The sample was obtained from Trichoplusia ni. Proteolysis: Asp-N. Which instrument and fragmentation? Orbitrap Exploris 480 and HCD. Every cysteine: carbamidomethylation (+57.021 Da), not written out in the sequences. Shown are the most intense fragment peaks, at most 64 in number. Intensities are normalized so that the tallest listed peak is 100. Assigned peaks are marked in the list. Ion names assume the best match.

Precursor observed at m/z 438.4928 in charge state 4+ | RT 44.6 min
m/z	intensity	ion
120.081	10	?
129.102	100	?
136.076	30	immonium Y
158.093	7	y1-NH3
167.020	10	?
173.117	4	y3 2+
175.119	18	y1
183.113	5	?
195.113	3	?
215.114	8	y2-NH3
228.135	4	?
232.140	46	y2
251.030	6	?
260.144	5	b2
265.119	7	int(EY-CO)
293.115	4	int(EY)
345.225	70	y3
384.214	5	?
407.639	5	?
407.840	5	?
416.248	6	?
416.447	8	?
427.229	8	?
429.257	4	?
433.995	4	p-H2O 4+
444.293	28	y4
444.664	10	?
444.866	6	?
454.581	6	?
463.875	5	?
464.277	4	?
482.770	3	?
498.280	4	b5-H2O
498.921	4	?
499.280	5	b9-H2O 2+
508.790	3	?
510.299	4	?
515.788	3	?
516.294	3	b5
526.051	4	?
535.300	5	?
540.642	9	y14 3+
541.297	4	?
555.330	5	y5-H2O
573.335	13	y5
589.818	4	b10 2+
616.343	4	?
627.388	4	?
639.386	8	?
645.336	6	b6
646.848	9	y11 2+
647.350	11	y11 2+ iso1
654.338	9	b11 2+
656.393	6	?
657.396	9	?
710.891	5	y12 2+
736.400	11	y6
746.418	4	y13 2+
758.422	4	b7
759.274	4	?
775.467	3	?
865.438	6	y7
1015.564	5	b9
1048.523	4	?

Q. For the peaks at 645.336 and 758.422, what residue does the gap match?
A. The residue matching the gap of 113.086 is leucine or isoleucine (L/I), residue mass 113.084.

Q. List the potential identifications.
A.
1. MKAKGELKEYEVIGR, high, 99%

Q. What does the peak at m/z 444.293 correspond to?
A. mz=444.293; ion=y4; description=the last 4 residues (VIGR), charge 1+

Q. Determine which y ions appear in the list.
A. y1, y2, y3, y4, y5, y6, y7, y11, y12, y13 and y14.

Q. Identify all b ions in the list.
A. b2, b5, b6, b7, b9, b10 and b11.